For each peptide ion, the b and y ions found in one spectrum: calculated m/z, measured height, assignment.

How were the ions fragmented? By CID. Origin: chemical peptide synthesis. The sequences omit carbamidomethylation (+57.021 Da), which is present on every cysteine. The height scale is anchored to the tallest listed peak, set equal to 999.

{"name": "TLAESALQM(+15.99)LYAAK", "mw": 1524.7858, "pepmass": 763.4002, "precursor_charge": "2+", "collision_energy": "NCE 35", "x": [215.139, 218.150, 286.176, 289.187, 415.219, 420.718, 452.250, 477.260, 502.251, 512.778, 556.294, 565.334, 573.288, 620.816, 656.334, 686.372, 712.370, 814.430, 840.428, 953.512, 961.466, 1024.550, 1074.550, 1111.582, 1237.613, 1240.624, 1308.650, 1311.661, 1379.688, 1424.745], "i": [10, 37, 79, 486, 151, 9, 733, 17, 97, 17, 136, 312, 209, 118, 689, 257, 598, 171, 999, 991, 185, 518, 469, 754, 661, 244, 325, 286, 481, 1], "assignment": ["b_2", "y_2", "b_3", "y_3", "b_4", "y_7²⁺", "y_4", "y_8²⁺", "b_5", "y_9²⁺", "y_10²⁺", "y_5", "b_6", "y_11²⁺", "y_12²⁺", "b_7", "y_6", "b_8", "y_7", "y_8", "b_9", "y_9", "b_10", "y_10", "b_11", "y_11", "b_12", "y_12", "b_13", "y_13"]}

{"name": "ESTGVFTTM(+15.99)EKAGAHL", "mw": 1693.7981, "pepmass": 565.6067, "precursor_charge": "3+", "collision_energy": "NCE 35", "x": [199.113, 217.082, 269.161, 298.679, 318.130, 340.198, 363.201, 375.151, 397.219, 436.718, 468.257, 474.219, 537.766, 596.352, 611.300, 614.282, 621.288, 649.800, 660.834, 678.311, 689.345, 722.336, 725.394, 739.869, 782.359, 783.385, 823.383, 872.429, 973.477], "i": [6, 5, 3, 3, 1, 6, 5, 2, 6, 26, 9, 17, 237, 4, 999, 7, 2, 3, 79, 4, 109, 2, 5, 73, 27, 13, 1, 2, 1], "assignment": ["y_4²⁺", "b_2", "y_2", "y_6²⁺", "b_3", "y_3", "y_7²⁺", "b_4", "y_4", "y_8²⁺", "y_5", "b_5", "y_10²⁺", "y_6", "y_11²⁺", "b_11²⁺", "b_6", "b_12²⁺", "y_12²⁺", "b_13²⁺", "y_13²⁺", "b_7", "y_7", "y_14²⁺", "b_15²⁺", "y_15²⁺", "b_8", "y_8", "y_9"]}

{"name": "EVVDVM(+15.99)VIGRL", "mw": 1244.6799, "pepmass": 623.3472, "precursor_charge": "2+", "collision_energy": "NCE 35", "x": [229.118, 279.192, 288.203, 328.187, 345.224, 352.710, 402.244, 443.214, 458.309, 459.758, 509.292, 542.282, 557.800, 689.317, 704.412, 788.386, 803.481, 901.470, 918.508, 958.491, 1017.576, 1114.593, 1116.645], "i": [33, 1, 53, 22, 376, 5, 13, 29, 202, 40, 81, 47, 999, 34, 188, 65, 54, 150, 123, 40, 90, 8, 1], "assignment": ["b_2", "y_5²⁺", "y_2", "b_3", "y_3", "y_6²⁺", "y_7²⁺", "b_4", "y_4", "y_8²⁺", "y_9²⁺", "b_5", "b_10²⁺", "b_6", "y_6", "b_7", "y_7", "b_8", "y_8", "b_9", "y_9", "b_10", "y_10"]}